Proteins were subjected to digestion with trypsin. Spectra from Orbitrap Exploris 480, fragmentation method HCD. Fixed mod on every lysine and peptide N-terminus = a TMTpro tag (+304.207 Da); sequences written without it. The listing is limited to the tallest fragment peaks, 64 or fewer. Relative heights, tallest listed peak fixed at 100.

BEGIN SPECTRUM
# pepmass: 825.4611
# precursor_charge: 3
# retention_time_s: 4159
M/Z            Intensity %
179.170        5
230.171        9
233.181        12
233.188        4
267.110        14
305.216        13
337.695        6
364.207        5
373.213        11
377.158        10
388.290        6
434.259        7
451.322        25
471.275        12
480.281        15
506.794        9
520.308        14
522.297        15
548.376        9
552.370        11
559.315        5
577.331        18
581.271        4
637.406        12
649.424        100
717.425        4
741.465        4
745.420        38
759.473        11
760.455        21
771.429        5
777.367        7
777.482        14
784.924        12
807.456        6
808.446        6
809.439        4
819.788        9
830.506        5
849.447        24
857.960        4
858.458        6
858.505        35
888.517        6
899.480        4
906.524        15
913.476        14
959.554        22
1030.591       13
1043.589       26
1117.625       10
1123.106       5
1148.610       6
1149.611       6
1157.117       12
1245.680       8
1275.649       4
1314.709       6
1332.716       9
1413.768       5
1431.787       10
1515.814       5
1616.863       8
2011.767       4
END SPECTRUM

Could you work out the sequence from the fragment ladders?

The precursor's neutral mass is 2473.361 Da, given m/z 825.4611 and charge 3+.

In the y series, reading runs from the C-terminus and begins at water plus a proton (19.018):
y1 451.322: +432.304 = K(+304.21)
y2 552.370: +101.048 = T
y3 649.424: +97.054 = P
y4 777.482: +128.058 = Q
y5 906.524: +129.042 = E
y6 1043.589: +137.065 = H
y(n) 1515.814: +472.225 = an open gap
y(n) 1616.863: +101.049 = T
Last y ion to whole peptide (MH+): 857.51 = an open gap

Beginning at a proton (1.007), read the b ions from the N-terminus:
b2 520.308: +519.301 = perhaps N + T, or Q + S, after taking off the terminal +304.21 (order unknown)
b3 577.331: +57.023 = G
b5 745.420: +168.089 = perhaps A + P (order unknown)
b6 858.505: +113.085 = L/I
b7 959.554: +101.049 = T
b8 1030.591: +71.037 = A
b9 1117.625: +87.034 = S
b10 1245.680: +128.055 = Q
b11 1332.716: +87.036 = S
b12 1431.787: +99.071 = V

Sequence with mass gaps: {519.301}G{168.089}LTASQSVHEQPTK. Leu and Ile weigh the same, so both are written L.

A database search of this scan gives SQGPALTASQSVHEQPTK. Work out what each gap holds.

(+304.21)-SQ accounts for the 519.301 gap (calc. 519.298).
PA accounts for the 168.089 gap (calc. 168.090).
Calculated mass 2473.342 Da; observed 2473.361 Da.

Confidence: 0.99
Annotation:
internal-HE 267.110
whole tag 305.216
internal-LTAS 373.213
y1 451.322
b2 520.308
y6 2+ 522.297
y2 552.370
b3-H2O 559.315
b3 577.331
y3 649.424
a5 717.425
b5 745.420
y4-H2O 759.473
y4-NH3 760.455
y4 777.482
b13 2+ 784.924
parent-NH3 3+ 819.788
a6 830.506
b14 2+ 849.447
b6 858.505
y5-H2O 888.517
y5 906.524
b15 2+ 913.476
b7 959.554
b8 1030.591
y6 1043.589
b9 1117.625
b10 1245.680
b11-H2O 1314.709
b11 1332.716
b12-H2O 1413.768
b12 1431.787
y11 1515.814
y12 1616.863